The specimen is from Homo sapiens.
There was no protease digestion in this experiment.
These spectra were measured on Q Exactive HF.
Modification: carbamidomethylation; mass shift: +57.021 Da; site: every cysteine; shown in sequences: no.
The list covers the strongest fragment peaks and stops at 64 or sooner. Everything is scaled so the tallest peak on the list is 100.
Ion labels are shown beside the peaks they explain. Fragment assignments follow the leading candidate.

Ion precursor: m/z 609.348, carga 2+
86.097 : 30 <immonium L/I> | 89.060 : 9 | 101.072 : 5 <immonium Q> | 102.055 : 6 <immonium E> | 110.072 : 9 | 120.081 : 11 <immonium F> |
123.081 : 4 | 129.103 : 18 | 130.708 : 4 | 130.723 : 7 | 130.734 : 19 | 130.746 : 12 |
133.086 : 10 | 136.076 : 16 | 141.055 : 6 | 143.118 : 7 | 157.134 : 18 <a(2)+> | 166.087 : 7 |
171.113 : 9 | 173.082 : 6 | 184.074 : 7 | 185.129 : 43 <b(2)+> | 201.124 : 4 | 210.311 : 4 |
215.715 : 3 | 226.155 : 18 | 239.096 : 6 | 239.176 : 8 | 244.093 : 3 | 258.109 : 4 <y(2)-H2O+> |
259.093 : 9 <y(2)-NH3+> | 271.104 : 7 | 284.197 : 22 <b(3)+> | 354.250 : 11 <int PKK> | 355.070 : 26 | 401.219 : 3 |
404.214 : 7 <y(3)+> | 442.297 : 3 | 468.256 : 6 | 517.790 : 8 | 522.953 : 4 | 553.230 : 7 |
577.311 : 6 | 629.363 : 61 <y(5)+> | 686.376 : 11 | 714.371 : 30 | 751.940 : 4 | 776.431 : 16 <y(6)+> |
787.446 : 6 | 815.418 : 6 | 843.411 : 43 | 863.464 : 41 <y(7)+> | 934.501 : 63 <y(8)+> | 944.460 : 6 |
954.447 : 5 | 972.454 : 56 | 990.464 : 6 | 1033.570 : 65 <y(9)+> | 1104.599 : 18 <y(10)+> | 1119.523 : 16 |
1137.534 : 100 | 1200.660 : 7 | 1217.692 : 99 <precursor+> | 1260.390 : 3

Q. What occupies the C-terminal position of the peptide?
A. E, glutamate.

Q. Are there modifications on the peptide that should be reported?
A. None.

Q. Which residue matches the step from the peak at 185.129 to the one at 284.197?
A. The observed gap, 99.068, agrees with the residue mass of valine (V), 99.068.

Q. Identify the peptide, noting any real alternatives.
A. LAVASFPKKQE
Conf.: 99%

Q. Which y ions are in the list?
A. y3, y5, y6, y7, y8, y9 and y10.

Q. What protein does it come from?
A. Cytochrome c oxidase subunit 7A2, mitochondrial (COX7A2, P14406), residues 73 to 83.